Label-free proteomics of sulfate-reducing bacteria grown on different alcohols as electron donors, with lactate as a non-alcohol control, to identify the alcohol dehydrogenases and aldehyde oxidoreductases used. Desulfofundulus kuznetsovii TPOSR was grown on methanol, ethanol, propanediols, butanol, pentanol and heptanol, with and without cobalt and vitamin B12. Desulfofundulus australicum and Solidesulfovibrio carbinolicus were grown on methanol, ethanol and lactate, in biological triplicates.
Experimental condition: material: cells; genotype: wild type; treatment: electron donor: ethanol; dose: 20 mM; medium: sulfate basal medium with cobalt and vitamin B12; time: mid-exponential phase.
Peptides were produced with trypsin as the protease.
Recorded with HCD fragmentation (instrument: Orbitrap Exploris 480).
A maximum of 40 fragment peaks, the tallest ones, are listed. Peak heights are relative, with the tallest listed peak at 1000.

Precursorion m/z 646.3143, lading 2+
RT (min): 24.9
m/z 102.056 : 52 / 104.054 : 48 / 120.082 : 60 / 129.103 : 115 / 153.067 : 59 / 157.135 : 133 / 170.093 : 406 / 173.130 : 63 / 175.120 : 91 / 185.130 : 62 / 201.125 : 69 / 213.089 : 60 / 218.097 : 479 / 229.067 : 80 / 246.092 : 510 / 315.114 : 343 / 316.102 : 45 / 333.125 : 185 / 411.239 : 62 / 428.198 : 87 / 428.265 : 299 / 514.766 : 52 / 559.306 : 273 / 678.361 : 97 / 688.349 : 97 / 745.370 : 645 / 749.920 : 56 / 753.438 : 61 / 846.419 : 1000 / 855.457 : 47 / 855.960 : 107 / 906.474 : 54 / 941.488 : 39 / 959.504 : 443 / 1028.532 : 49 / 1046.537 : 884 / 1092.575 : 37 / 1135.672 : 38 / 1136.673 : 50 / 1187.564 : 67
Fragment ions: 175.120 (y1 +R); 428.265 (y4 +PGV); 559.306 (y5 +M); 688.349 (y6 +E); 745.370 (y7 +G); 846.419 (y8 +T); 959.504 (y9 +L); 1046.537 (y10 +S); 246.092 (b2 +NM); 333.125 (b3 +S); 411.239 (y4-NH3); 941.488 (y9-H2O); 1028.532 (y10-H2O); 514.766 (y10-H2O 2+); 229.067 (b2-NH3); 315.114 (b3-H2O); 428.198 (b4-H2O); 218.097 (a2); 173.130 (internal-SL-CO); 201.125 (internal-SL); 102.056 (immonium E); 104.054 (immonium M)
Assignment: NMSLTGEMPGVR - near certain
Elemental formula: C52H90N16O18S2
Calculated monoisotopic mass: 1290.6060 Da
Error: +6.2 ppm
Share of listed intensity explained: 79%
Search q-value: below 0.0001
Stretches of unproven order: N1-M2, P9-V11